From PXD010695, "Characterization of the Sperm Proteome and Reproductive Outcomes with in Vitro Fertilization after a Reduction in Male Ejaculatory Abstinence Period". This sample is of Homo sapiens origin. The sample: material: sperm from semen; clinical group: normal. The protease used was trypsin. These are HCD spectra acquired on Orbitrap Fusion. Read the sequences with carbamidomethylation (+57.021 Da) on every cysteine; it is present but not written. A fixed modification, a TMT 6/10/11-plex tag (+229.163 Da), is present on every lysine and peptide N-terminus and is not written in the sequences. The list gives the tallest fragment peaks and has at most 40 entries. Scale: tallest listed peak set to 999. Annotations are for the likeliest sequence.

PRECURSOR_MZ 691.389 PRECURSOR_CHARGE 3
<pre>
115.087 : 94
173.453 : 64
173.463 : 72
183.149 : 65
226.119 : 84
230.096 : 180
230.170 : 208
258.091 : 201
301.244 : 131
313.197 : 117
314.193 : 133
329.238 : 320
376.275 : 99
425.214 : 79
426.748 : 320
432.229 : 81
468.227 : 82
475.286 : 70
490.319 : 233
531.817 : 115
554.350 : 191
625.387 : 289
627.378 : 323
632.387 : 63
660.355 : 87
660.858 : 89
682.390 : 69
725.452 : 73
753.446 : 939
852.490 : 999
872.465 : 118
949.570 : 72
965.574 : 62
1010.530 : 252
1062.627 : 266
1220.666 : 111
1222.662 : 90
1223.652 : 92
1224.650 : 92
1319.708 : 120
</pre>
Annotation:
mz,ion
226.12,int. QP
230.10,int. PC-CO
230.17,tag ion
258.09,int. PC
301.24,a1
314.19,y3 2+
329.24,b1
376.28,y1
425.21,int. PAGAQ
426.75,y5 2+
468.23,int. PCPL
490.32,y2
531.82,y7 2+
554.35,b4
625.39,b5
627.38,y3
660.36,y9 2+
660.86,y9 2+ iso1
725.45,a6
753.45,b6
852.49,y5
872.47,y14 2+
965.57,y6
1010.53,b8
1062.63,y7
1220.67,b10
1222.66,y8
1319.71,y9
Suggested sequence: VPAGAQPCPLPQHNK (prob. 0.99)
Modifications: only the fixed ones
Molecular formula: C86[13C]8H152N24[15N]2O24S
Monoisotopic mass: 2071.1403 Da
Explained intensity: 87%
Bonds covered: 11 of 14
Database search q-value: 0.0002
Residues the ladder does not order: P2-G4, P11-Q12